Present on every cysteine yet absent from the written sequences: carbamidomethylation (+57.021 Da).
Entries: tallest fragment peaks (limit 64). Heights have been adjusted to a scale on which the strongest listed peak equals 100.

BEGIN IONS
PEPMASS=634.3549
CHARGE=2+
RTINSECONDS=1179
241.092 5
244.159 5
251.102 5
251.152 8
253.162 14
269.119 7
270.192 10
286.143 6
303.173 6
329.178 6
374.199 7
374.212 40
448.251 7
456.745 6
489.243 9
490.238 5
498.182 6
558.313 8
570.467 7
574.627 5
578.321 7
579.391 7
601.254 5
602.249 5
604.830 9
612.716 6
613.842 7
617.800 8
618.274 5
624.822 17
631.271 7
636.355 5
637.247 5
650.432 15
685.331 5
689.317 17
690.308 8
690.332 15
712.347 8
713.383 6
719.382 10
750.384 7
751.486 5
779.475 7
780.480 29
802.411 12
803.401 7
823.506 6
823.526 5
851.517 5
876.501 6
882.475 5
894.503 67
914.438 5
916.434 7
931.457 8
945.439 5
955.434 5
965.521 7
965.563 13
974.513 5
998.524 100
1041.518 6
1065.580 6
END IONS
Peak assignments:
- b2-17, 253.162
- b2, 270.192
- y2, 303.173
- y3, 374.212
- y4, 489.243
- b5, 579.391
- y5-17, 601.254
- y5, 618.274
- b6, 650.432
- y6, 689.317
- b7, 779.475
- y7, 802.411
- b8-18, 876.501
- b8, 894.503
- y9, 998.524
Putative IDs:
1. LRPVLAEDAQR	0.99
Precursor error: -7.2 ppm; Matched intensity: 47%; Bond coverage: 7 of 10; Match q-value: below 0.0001; Termini: one end was not made by the enzyme; Order not fixed by the main ion series: L1-R2, P3-V4, Q10-R11

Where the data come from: Species sampled: Homo sapiens. Recorded for this sample: material: esophagogastric junction tissue. Enzymatic digestion was performed using trypsin. Acquisition was done on autoflex.